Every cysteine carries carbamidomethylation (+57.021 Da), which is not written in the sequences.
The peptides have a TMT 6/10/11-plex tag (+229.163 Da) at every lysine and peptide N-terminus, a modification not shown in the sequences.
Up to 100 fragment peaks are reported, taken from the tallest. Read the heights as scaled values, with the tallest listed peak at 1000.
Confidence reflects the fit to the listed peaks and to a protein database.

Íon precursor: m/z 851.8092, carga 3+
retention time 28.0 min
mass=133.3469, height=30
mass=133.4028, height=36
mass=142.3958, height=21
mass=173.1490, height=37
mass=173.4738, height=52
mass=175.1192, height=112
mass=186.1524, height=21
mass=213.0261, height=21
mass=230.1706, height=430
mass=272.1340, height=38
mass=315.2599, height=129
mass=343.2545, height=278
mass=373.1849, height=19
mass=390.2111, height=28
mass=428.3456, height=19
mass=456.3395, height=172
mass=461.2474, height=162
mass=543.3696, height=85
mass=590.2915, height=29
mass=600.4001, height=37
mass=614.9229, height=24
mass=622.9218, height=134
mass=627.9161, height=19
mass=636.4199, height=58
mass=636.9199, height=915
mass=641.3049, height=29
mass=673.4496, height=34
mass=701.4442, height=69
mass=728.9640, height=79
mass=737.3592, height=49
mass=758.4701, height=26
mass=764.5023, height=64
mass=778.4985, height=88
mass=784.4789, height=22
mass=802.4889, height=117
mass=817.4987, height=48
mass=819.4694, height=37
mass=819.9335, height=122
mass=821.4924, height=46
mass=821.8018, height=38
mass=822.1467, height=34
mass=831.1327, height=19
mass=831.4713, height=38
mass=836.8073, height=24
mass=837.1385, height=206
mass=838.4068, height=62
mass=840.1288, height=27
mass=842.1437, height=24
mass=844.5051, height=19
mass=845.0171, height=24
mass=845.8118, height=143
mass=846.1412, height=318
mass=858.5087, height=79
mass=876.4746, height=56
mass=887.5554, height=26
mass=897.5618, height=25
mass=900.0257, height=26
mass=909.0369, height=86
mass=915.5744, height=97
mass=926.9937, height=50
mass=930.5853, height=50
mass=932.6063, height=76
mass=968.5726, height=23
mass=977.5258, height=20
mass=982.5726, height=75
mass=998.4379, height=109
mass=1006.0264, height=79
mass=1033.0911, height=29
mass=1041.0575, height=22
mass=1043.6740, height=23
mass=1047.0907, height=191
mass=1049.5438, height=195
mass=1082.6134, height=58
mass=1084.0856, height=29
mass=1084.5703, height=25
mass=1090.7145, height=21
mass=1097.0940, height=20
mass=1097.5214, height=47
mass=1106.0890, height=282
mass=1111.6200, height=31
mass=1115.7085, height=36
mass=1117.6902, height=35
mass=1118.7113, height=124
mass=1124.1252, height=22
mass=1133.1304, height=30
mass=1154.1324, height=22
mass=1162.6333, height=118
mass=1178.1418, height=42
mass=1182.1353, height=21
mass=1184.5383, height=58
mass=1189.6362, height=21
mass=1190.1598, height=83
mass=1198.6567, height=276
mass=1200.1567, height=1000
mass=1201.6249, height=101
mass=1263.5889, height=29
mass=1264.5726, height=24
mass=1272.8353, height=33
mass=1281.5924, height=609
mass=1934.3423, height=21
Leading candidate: LLSGTTLKPSVCTFEATNR
Probability correct: 99%
Molecular formula: C106[13C]8H191N27[15N]2O34S
Calculated monoisotopic mass: 2552.4038 Da
Intensity explained: 64%
Bond coverage: 18 of 18
Observed mass: 2552.406 Da
Residues the ladder does not order: none
Marked peaks:
y1	175.1192
intact tag	230.1706
y2-NH3	272.1340
a1	315.2599
b1	343.2545
y3-NH3	373.1849
y3	390.2111
a2	428.3456
b2	456.3395
y4	461.2474
b3	543.3696
y5	590.2915
b4	600.4001
b8-H2O++	627.9161
b8++	636.9199
y11++	641.3049
a5	673.4496
b5	701.4442
b10++	728.9640
y6	737.3592
b11++	778.4985
b6-H2O	784.4789
b6	802.4889
y12++	819.9335
y7	838.4068
p-H2O+++	845.8118
p-NH3+++	846.1412
b12++	858.5087
y13++	876.4746
b7-H2O	897.5618
b13-H2O++	900.0257
b13++	909.0369
b7	915.5744
y14++	926.9937
y15++	977.5258
b14++	982.5726
y8	998.4379
y16++	1006.0264
b15++	1047.0907
y17++	1049.5438
b16++	1082.6134
y18-H2O++	1097.0940
y18++	1106.0890
b17-H2O++	1124.1252
b17++	1133.1304
y10	1184.5383
b18++	1190.1598
y11-H2O	1263.5889
y11-NH3	1264.5726
b8	1272.8353
y11	1281.5924

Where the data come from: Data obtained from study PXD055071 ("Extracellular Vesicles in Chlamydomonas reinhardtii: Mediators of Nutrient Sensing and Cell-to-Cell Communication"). Sample organism: Chlamydomonas reinhardtii. Sample details: material: extracellular vesicles from culture medium. Peptides were produced with trypsin as the protease. Fragmentation was carried out by HCD, with Orbitrap Fusion as the instrument.